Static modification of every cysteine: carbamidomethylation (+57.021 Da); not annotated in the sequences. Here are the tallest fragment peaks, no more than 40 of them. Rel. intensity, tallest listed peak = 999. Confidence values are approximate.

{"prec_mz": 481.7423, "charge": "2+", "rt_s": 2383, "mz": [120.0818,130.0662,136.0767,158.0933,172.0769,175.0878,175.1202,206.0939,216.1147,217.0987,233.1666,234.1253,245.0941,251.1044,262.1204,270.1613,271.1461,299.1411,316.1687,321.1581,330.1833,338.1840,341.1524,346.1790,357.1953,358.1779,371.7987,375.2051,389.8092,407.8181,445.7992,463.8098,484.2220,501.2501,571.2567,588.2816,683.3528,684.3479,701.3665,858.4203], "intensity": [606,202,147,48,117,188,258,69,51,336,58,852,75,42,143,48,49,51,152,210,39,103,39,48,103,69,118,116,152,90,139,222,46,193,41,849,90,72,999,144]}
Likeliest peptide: NFLSYYR
Est. probability: 0.99
Could also be: -
Mods: none
Theoretical neutral mass: 961.4658 Da
Mass error: +4.4 ppm
Explained intensity: 68%
Organism: Homo sapiens
Order not fixed by the main ion series: N1-F2
Interpreted peaks: 120.0818 immonium F, 136.0767 immonium Y, 158.0933 y1-NH3+, 175.1202 y1+, 234.1253 a2+, 245.0941 b2-NH3+, 251.1044 internal SY, 262.1204 b2+, 321.1581 y2-NH3+, 338.1840 y2+, 357.1953 b3-H2O+, 358.1779 b3-NH3+, 375.2051 b3+, 484.2220 y3-NH3+, 501.2501 y3+, 571.2567 y4-NH3+, 588.2816 y4+, 683.3528 y5-H2O+, 701.3665 y5+

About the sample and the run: Taxonomy: Homo sapiens. Fragmented using HCD.